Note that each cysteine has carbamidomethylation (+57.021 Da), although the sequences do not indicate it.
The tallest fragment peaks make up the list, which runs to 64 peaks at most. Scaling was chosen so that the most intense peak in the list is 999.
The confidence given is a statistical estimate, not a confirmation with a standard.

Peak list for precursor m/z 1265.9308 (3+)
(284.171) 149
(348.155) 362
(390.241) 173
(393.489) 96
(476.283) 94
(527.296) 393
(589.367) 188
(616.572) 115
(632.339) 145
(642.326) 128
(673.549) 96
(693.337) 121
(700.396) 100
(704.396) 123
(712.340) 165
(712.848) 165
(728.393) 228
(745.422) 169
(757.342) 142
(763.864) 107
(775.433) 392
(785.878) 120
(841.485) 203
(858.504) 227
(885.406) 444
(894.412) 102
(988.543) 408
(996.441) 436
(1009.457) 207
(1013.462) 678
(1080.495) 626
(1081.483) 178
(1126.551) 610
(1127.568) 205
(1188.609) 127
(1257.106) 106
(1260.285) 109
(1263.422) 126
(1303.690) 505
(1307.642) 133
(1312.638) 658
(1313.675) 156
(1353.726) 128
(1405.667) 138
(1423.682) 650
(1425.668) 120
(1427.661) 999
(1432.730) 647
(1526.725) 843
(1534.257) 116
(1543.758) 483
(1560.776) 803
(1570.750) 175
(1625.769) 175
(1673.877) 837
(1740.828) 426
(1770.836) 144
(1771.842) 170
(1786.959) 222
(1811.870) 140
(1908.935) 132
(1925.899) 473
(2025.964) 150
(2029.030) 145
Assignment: EGDLSTKYDAPFVFAEVNADVVDWIQQDDGSVHK with an M+1 precursor (strong)
Modifications: none
Elemental formula: C169H248N42O58
Calculated monoisotopic mass: 3793.7748 Da
Matched intensity: 54%
Backbone bonds with an ion: 20 of 33
Protein match: Protein-glutamine gamma-glutamyltransferase 2 (TGM2, P21980)
Location: 381-414
Order not shown by the fragments: E1-Y8, P11-V13, A15-E16, G30-V32, H33-K34
Peak annotations:
284.171	y2
348.155	FAE internal
527.296	y5
642.326	y6
712.340	b13 2+
712.848	b13 2+ 13C
757.342	y7
763.864	y13 2+
785.878	b14 2+
885.406	y8
894.412	b8
996.441	y9-NH3
1009.457	b9
1013.462	y9
1080.495	b10
1126.551	y10
1312.638	y11
1405.667	b13-H2O
1423.682	b13
1427.661	y12
1526.725	y13
1570.750	b14
1625.769	y14
1740.828	y15
1770.836	b16
1771.842	b16 13C
1811.870	y16
1925.899	y17

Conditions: The sample analysed here came from Homo sapiens. Digest: trypsin. Fragmentation by HCD.